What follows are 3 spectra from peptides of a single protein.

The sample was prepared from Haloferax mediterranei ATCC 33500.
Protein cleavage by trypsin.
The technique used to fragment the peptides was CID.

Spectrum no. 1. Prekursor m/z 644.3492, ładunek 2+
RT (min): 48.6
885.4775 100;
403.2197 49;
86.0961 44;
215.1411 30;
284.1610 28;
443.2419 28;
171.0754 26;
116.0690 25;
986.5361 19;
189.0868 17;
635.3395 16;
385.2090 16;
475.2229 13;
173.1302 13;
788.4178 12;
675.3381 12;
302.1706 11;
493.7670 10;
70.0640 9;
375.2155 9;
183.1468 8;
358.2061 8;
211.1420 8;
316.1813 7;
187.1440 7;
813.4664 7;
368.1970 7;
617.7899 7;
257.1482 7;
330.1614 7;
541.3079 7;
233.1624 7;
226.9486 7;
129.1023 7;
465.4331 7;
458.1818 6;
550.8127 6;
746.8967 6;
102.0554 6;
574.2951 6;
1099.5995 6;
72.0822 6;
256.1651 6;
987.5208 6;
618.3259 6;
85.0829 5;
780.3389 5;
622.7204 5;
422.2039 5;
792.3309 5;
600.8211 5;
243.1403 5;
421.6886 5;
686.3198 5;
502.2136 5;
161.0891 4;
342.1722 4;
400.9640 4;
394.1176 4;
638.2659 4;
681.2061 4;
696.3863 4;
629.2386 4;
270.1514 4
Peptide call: STLTPITVGENR
Estimated confidence: 99%
Next best: none
Identified fragments: {"P immonium": 70.06, "V immonium": 72.08, "L/I immonium": 86.10, "E immonium": 102.06, "a2": 161.09, "b2-H2O": 171.08, "internal PI-CO": 183.15, "b2": 189.09, "internal PI": 211.14, "b3-H2O": 284.16, "b3": 302.17, "b4-H2O": 385.21, "b4": 403.22, "y8²⁺": 443.24, "y4": 475.22, "y9²⁺": 493.77, "y10-H2O²⁺": 541.31, "y5": 574.30, "y11²⁺": 600.82, "prec-H2O²⁺": 635.34, "y6": 675.34, "b7-H2O": 696.39, "y7": 788.42, "b8": 813.47, "y8": 885.48, "y9": 986.54, "y10": 1099.60}

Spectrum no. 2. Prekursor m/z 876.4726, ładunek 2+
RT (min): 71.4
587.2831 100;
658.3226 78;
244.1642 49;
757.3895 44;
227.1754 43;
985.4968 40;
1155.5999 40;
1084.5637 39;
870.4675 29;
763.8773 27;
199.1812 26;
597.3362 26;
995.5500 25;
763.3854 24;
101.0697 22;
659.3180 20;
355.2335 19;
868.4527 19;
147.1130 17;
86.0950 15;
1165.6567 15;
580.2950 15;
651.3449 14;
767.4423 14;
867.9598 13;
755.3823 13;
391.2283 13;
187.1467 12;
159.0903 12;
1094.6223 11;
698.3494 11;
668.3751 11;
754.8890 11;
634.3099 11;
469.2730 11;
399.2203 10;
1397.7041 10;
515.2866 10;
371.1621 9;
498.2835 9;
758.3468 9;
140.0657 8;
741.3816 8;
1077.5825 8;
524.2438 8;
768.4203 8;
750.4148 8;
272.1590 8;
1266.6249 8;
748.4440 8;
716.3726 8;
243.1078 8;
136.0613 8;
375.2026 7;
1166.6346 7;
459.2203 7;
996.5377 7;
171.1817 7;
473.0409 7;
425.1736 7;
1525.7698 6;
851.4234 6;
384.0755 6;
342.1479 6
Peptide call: LIQNQAVDIVAPDMPK
Estimated confidence: 99%
Next best: none
Identified fragments: {"L/I immonium": 86.10, "Q immonium": 101.07, "y1": 147.11, "a2": 199.18, "b2": 227.18, "internal QN": 243.11, "y2": 244.16, "b3": 355.23, "y3": 375.20, "internal AVDI": 399.22, "b4": 469.27, "y5": 587.28, "b5": 597.34, "b6-NH3": 651.34, "y6": 658.32, "b6": 668.38, "b7-NH3": 750.41, "y14-NH3²⁺": 754.89, "y7": 757.39, "y14²⁺": 763.39, "b7": 767.44, "prec-NH3²⁺": 867.96, "y8": 870.47, "y9": 985.50, "b9": 995.55, "b10-NH3": 1077.58, "y10": 1084.56, "b10": 1094.62, "y11": 1155.60, "b11": 1165.66, "y12-NH3": 1266.62, "y13": 1397.70, "y14": 1525.77}

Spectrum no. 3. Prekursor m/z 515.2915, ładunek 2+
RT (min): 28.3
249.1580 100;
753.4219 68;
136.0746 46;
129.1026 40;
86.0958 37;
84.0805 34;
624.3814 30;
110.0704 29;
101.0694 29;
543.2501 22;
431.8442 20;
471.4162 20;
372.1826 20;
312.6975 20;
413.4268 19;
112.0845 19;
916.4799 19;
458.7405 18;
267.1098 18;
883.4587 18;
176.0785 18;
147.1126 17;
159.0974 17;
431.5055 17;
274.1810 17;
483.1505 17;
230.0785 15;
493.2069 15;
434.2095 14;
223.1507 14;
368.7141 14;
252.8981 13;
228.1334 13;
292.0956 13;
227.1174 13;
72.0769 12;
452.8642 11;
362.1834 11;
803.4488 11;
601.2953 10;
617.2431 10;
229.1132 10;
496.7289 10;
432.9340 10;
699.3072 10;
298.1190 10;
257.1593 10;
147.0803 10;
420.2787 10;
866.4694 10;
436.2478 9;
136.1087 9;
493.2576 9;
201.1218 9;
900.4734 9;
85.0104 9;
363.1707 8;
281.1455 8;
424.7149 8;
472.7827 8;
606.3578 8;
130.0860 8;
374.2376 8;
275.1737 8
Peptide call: LYEHLVQK
Estimated confidence: 99%
Next best: none
Identified fragments: {"K-NH3 immonium": 84.08, "L/I immonium": 86.10, "Q immonium": 101.07, "H immonium": 110.07, "y1-H2O": 129.10, "y1-NH3": 130.09, "Y immonium": 136.07, "y1": 147.11, "internal VQ": 228.13, "a2": 249.16, "y2-H2O": 257.16, "internal EH": 267.11, "y2": 275.17, "y5²⁺": 312.70, "y3": 374.24, "y7²⁺": 458.74, "b4": 543.25, "y5": 624.38, "y6": 753.42, "b7": 883.46, "y7": 916.48}

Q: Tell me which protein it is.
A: Gluconate dehydratase (gnaD, I3R4V0).

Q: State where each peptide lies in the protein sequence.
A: LYEHLVQK (98-105), STLTPITVGENR (274-285), LIQNQAVDIVAPDMPK (294-309).

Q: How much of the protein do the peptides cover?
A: Residues covered: 36; residues in the protein: 412; coverage: 9%.